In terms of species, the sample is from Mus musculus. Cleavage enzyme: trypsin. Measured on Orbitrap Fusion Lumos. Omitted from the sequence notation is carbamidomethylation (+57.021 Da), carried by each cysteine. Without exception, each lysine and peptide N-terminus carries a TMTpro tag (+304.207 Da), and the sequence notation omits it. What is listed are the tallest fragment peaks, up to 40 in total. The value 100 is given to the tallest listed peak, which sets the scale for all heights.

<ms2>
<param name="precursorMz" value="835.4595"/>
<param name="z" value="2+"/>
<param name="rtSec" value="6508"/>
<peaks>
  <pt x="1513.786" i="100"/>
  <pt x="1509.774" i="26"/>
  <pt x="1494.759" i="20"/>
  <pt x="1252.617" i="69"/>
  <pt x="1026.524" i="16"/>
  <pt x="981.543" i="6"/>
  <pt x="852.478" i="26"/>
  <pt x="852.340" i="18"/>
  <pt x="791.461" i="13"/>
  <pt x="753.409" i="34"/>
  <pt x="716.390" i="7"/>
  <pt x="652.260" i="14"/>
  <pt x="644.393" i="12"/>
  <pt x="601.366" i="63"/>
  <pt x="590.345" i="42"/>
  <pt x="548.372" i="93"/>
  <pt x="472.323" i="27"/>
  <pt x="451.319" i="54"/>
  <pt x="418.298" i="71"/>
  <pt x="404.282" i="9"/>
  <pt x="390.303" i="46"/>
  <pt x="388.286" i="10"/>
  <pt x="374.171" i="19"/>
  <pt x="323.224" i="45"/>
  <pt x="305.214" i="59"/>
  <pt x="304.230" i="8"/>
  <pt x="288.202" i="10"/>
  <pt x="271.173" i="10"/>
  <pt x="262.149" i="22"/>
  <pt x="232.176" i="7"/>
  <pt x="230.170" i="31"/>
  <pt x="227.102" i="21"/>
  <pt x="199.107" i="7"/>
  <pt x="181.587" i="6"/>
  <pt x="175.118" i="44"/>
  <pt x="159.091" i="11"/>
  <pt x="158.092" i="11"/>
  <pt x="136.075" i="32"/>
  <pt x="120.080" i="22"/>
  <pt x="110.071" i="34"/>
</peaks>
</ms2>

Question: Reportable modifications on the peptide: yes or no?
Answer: Modifications to report: none.

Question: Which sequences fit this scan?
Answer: LPEFYDEALLR, high, 99%

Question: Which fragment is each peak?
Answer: Imm-F (120.080); Imm-Y (136.075); y(1)-NH3 (158.092); y(1) (175.118); y(2)-NH3 (271.173); y(2) (288.202); cleaved tag (305.214); int PEF (374.171); a(1) (390.303); b(1) (418.298); y(4) (472.323); y(5) (601.366); b(3) (644.393); int PEFYD (652.260); y(6) (716.390); b(4) (791.461); y(8) (1026.524); y(10) (1252.617)

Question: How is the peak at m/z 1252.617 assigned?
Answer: At m/z 1252.617 the ion is y(10), which denotes the last 10 residues (PEFYDEALLR), charge 1+.

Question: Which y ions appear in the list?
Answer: y1, y2, y4, y5, y6, y8 and y10.